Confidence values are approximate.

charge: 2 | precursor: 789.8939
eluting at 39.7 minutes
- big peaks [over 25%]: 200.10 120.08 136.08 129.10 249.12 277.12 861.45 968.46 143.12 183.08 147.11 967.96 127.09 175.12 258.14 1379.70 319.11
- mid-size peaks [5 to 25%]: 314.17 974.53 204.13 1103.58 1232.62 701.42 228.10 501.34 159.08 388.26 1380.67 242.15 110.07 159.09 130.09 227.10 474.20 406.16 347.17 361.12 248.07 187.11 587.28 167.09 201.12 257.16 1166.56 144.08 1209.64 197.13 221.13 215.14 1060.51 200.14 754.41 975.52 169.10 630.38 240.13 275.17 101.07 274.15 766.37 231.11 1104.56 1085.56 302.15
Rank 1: AQFEELC[Carbamidomethyl]AELLQK (confidence 99%)
Molecular formula: C69H111N17O23S
Calculated monoisotopic mass: 1577.7759 Da
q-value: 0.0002
Protein match: Heat shock protein 105 kDa (HSPH1, A0A5F5PI06)
Residues: 314-326
Species: Equus caballus
Measured neutral mass: 1577.773 Da
Fragment matches: 101.07 (imm. Q), 120.08 (imm. F), 129.10 (y1-H2O), 130.09 (y1-NH3), 147.11 (y1), 183.08 (b2-NH3), 200.10 (b2), 257.16 (y2-H2O), 258.14 (y2-NH3), 275.17 (y2), 314.17 (internal AEL), 347.17 (b3), 361.12 (internal C[Carbamidomethyl]AE), 388.26 (y3), 406.16 (internal FEE), 474.20 (internal ELC[Carbamidomethyl]A), 501.34 (y4), 630.38 (y5), 701.42 (y6), 861.45 (y7), 974.53 (y8), 1085.56 (y9-H2O), 1103.58 (y9), 1232.62 (y10), 1379.70 (y11)

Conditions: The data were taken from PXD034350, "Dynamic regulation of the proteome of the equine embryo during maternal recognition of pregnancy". The sample was taken from Equus caballus. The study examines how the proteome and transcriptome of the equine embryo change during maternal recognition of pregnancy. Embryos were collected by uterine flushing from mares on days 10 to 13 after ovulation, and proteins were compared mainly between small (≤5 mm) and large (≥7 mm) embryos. The sample: material: embryo (conceptus). Digested with trypsin. Recorded with HCD fragmentation (instrument: Q Exactive HF).